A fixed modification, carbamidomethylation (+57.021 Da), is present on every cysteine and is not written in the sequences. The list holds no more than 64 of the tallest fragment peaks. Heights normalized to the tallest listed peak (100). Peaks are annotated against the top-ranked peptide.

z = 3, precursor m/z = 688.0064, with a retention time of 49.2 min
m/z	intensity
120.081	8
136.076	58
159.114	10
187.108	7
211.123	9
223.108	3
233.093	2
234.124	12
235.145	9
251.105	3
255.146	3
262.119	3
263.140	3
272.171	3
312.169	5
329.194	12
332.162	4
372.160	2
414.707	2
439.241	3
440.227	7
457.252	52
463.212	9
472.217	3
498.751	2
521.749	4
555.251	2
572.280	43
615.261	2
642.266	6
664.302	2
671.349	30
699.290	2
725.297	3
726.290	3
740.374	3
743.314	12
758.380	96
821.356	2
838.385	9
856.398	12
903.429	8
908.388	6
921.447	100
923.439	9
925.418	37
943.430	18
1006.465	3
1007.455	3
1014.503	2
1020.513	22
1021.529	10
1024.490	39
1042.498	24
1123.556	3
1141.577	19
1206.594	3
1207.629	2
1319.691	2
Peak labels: y2+ +PR (272.171), y3+ +G (329.194), y4+ +Q (457.252), y5+ +D (572.280), y6+ +V (671.349), y7+ +S (758.380), y8+ +Y (921.447), y9+ +V (1020.513), y12+ +ISV (1319.691), b2+ +NF (262.119), b5+ +ENH (642.266), b6+ +T (743.314), b6++ (372.160), b7+ +I (856.398), b8+ +S (943.430), b8++ (472.217), b9+ +V (1042.498), b9++ (521.749), y2-NH3+ (255.146), y3-NH3+ (312.169), y4-H2O+ (439.241), y4-NH3+ (440.227), y5-NH3+ (555.251), y7-H2O+ (740.374), y8-H2O+ (903.429), b6-H2O+ (725.297), b6-NH3+ (726.290), b7-H2O+ (838.385), b8-H2O+ (925.418), b8-H2O++ (463.212), b9-H2O+ (1024.490), b10-H2O+ (1123.556), a2+ (234.124), a9+ (1014.503), internal SV-CO (159.114), internal SV (187.108), internal YS-CO (223.108), internal YS-H2O (233.093), internal VY-CO (235.145), internal YS (251.105), internal VY (263.140), Imm-F (120.081), Imm-Y (136.076)
Assignment: NFENHTISVVYSVDQGPR
ID confidence: 0.99
PTMs: none
Mass error: +2.8 ppm
Bonds covered: 13 of 17
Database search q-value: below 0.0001
Precursor neutral mass: 2060.997 Da
Order not fixed by the main ion series: N1-F2, E3-H5, P17-R18

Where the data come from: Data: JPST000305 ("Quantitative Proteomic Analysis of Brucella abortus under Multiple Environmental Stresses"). The sample originates from Brucella abortus. The sample: strain: 104-M; material: cells. The peptides result from digestion with trypsin. Instrument used: Q Exactive.